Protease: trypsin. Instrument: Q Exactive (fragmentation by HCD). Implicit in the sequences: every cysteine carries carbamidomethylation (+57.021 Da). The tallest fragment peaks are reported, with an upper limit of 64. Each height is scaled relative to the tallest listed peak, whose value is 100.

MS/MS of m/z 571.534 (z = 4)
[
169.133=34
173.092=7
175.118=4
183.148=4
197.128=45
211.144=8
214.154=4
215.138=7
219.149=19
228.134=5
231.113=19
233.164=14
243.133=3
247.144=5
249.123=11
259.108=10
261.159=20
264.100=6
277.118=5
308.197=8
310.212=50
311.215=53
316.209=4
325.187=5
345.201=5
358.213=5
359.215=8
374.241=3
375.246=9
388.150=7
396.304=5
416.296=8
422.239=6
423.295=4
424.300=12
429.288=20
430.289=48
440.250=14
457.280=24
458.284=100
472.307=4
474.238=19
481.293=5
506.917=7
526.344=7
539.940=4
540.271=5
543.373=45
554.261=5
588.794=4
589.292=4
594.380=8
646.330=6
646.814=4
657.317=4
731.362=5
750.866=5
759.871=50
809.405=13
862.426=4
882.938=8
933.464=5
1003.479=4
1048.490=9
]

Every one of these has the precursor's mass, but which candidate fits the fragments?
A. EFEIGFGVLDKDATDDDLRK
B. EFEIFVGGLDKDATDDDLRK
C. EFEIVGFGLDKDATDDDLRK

The answer is B, EFEIFVGGLDKDATDDDLRK. b and y ions matched in the spectrum: 7 for A, 12 for B and 8 for C.

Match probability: 99%
Fragment ions: [(759.871, "y14^2"), (809.405, "y15^2"), (249.123, "a2"), (259.108, "b2-H2O"), (1048.490, "y9"), (416.296, "y3"), (882.938, "y16^2"), (388.150, "b3-H2O"), (506.917, "y14^3"), (750.866, "y14-H2O^2"), (933.464, "y8"), (277.118, "b2"), (540.271, "y15^3 isotope"), (731.362, "y13^2"), (539.940, "y15^3"), (862.426, "y7"), (589.292, "y10^2 isotope"), (588.794, "y10^2")]